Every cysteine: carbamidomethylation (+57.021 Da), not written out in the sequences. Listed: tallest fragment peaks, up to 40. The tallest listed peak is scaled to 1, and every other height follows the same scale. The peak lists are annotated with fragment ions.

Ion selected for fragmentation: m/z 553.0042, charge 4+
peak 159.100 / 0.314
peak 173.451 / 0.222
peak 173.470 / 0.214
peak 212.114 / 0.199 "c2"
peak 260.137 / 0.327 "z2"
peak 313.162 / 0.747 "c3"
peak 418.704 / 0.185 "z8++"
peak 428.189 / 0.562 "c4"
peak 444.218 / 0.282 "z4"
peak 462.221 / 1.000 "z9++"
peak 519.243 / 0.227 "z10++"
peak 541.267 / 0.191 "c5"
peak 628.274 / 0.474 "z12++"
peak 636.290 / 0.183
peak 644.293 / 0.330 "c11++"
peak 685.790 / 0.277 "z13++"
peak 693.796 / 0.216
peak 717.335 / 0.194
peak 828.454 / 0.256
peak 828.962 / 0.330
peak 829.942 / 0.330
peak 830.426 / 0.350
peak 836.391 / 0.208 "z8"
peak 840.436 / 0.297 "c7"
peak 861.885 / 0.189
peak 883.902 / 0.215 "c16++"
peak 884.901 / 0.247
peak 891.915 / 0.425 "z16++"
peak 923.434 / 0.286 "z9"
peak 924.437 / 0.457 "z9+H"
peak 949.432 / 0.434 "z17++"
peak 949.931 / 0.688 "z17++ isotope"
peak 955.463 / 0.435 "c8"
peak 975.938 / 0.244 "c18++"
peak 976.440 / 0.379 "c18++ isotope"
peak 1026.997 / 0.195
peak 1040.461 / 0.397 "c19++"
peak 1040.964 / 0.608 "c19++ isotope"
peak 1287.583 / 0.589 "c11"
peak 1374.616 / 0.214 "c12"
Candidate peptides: {"HGTDLWIDSMNSAPSHSPEK": "99%"}
Formula: C94H141N27O33S
Error: -1.3 ppm
Matched intensity: 77%
Backbone bonds with an ion: 12 of 19
Protein's organism: Mus musculus
Observed mass: 2207.988 Da
Order not shown by the fragments: H1-G2, W6-I7, S9-M10, A13-H16, S17-P18

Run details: organism=Mus musculus. The sample: run type: fraction series; strain: C57BL/6; material: hippocampus; extract: synaptosome fraction; treatment: DSSO cross-linking; fraction: SCX fraction 19. Protein digestion was performed with trypsin. Data were collected with ETD fragmentation on LTQ Orbitrap Elite.